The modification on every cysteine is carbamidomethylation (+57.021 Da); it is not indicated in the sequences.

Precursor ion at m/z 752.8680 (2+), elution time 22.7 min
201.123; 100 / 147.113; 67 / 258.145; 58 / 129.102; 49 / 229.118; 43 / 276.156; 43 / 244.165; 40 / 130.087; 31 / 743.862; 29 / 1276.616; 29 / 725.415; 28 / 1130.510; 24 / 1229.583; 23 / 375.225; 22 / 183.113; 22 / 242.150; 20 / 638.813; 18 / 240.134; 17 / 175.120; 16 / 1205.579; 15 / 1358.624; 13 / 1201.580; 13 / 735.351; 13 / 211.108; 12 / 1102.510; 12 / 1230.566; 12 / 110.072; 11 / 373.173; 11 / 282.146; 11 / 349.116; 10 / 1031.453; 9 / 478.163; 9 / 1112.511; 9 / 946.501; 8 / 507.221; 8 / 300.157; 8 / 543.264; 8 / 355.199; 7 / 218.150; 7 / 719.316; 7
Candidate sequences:
* EVASGDDRNSVVEK	0.99
Modifications: none
Calculated mass: 1503.7165 Da
Precursor mass error: +3.3 ppm
Intensity explained: 73%
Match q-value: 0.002
Termini: one end was not made by the enzyme
Order taken from the database: E1-V2, S4-D6, D7-S10
Peaks accounted for:
| m/z | ion |
|---|---|
| 147.113 | y(1)+ +K |
| 276.156 | y(2)+ +E |
| 375.225 | y(3)+ +V |
| 946.501 | y(8)+ |
| 1205.579 | y(11)+ +SGD |
| 1276.616 | y(12)+ +A |
| 638.813 | y(12)++ |
| 229.118 | b(2)+ +EV |
| 300.157 | b(3)+ +A |
| 1031.453 | b(10)+ |
| 1130.510 | b(11)+ +V |
| 1229.583 | b(12)+ +V |
| 1358.624 | b(13)+ +E |
| 129.102 | y(1)-H2O+ |
| 130.087 | y(1)-NH3+ |
| 258.145 | y(2)-H2O+ |
| 211.108 | b(2)-H2O+ |
| 282.146 | b(3)-H2O+ |
| 507.221 | b(10)-H2O++ |
| 1112.511 | b(11)-H2O+ |
| 201.123 | a(2)+ |
| 1102.510 | a(11)+ |
| 1201.580 | a(12)+ |
| 743.862 | prec-H2O++ |

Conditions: The study's record names Caenorhabditis elegans and Homo sapiens. The protease used was trypsin. These are HCD spectra acquired on Q Exactive HF.